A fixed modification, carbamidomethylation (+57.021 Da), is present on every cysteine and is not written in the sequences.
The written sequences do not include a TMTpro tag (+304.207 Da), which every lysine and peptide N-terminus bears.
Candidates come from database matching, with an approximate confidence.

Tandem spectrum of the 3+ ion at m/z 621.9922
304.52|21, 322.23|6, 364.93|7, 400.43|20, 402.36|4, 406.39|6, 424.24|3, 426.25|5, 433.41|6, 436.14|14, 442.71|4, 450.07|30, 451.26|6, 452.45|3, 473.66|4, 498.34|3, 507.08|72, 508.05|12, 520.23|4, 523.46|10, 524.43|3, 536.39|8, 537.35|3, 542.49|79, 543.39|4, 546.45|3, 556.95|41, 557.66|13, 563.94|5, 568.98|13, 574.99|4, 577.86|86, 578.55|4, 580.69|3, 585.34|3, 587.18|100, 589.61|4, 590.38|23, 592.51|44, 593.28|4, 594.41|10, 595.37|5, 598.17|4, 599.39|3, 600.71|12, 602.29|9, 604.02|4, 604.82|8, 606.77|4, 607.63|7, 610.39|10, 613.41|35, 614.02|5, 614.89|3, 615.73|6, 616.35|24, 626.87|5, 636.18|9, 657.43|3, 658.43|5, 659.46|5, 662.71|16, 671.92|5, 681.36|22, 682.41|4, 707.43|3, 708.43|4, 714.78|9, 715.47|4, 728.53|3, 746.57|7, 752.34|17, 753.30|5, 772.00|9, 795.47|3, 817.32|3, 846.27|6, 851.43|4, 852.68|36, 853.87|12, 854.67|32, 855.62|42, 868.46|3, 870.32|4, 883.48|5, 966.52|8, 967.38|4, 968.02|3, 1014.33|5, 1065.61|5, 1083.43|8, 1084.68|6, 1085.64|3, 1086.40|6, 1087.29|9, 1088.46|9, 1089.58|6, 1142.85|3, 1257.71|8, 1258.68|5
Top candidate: HSAQAVDVASASNFR (99%)
Elemental formula: C73[13C]7H127N23[15N]2O26 | Mass error: -0.6 ppm | Explained intensity: 32% | From protein: Aminopeptidase B (RNPEP, Q9H4A4) | Residues: 18-32 | Species: Homo sapiens | Cleavage: one end was not made by the enzyme
Peaks accounted for:
y2 322.23
b5 2+ 400.43
y8 2+ 426.25
y3 436.14
b6 2+ 450.07
b7 2+ 507.08
y4 523.46
y4 isotope 524.43
b8 2+ 556.95
y11 2+ 568.98
b9 2+ 592.51
y5 594.41
prec-H2O 3+ 616.35
b10 2+ 636.18
y6 681.36
y6 isotope 682.41
b12 2+ 714.78
b4 728.53
y7 752.34
y7 isotope 753.30
b13 2+ 772.00
y8 851.43
y9 966.52
y9 isotope 967.38
y10 1065.61

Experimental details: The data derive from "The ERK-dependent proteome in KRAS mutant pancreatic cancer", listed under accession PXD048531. The sample comes from Homo sapiens. The sample: material: cultured cells; health: pancreatic ductal adenocarcinoma (KRAS mutant); extract: total peptides (global proteome); multiplexed conditions: SCH772984 1 uM vs vehicle (DMSO), 1 h and 24 h; fraction: 16. The protein sample was treated with trypsin for digestion. Setup: Orbitrap Fusion Lumos, CID. Fragments were measured at unit resolution, so match them within 0.5 m/z.